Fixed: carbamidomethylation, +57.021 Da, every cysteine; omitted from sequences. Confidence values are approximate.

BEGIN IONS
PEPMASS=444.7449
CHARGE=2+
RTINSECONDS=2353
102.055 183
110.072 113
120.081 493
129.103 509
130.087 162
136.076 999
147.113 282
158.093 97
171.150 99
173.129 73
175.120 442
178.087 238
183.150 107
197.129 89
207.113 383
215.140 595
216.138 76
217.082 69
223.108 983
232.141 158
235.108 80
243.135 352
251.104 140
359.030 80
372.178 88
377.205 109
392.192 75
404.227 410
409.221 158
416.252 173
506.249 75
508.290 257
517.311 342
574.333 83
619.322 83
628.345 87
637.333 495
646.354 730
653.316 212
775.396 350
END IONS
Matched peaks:
175.12 y1+
404.23 y4+
517.31 y5+
646.35 y6+
775.40 y7+
243.14 b2+
372.18 b3+
158.09 y1-NH3+
628.35 y6-H2O+
215.14 a2+
102.06 E immonium
Putative IDs:
#1 LEELGATR	firm
Modified residues: none
Formula: C37H65N11O14
Calculated monoisotopic mass: 887.4712 Da
Precursor mass error: +4.5 ppm
Intensity explained: 35%
Cleavages seen: 5 of 7
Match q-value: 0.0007
Measured neutral mass: 887.475 Da
Residues whose order the peaks leave open: G5-T7

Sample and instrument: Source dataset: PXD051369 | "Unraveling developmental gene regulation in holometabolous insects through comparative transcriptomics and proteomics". The sample is from Bombyx mori. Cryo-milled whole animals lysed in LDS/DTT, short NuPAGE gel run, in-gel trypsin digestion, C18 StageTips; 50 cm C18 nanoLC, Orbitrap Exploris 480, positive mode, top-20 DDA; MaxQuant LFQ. Protein cleavage by trypsin. Instrument and fragmentation method: Orbitrap Exploris 480, HCD.